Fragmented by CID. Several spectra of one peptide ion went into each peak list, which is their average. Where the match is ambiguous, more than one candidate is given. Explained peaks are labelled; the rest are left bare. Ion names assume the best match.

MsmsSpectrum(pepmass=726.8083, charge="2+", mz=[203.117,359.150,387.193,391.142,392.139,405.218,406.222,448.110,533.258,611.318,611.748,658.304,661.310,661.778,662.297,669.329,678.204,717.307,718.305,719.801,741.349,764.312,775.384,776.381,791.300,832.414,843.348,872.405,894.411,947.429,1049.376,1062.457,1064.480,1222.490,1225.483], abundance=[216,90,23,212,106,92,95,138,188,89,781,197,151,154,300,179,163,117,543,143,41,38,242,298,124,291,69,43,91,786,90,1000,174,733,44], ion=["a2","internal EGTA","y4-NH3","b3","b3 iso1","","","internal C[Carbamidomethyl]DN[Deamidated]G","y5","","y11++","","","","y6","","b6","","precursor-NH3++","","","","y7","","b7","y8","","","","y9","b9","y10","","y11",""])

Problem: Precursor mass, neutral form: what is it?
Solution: From (m/z − 1.00728) × 2 we get 1451.602 Da.

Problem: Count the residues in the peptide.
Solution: Residue count: 13.

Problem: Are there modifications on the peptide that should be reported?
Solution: Yes, modified as follows: carbamidomethylation on C3 and deamidation on N5.

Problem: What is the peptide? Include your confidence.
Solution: MVC[Carbamidomethyl]DN[Deamidated]GLEEGTAR
Estimated probability: 0.99

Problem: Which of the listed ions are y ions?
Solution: y5, y6, y7, y8, y9, y10 and y11.

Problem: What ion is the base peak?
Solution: The peak at m/z 1062.457 is assigned to y10, which represents the last 10 residues (DNGLEEGTAR), charge 1+.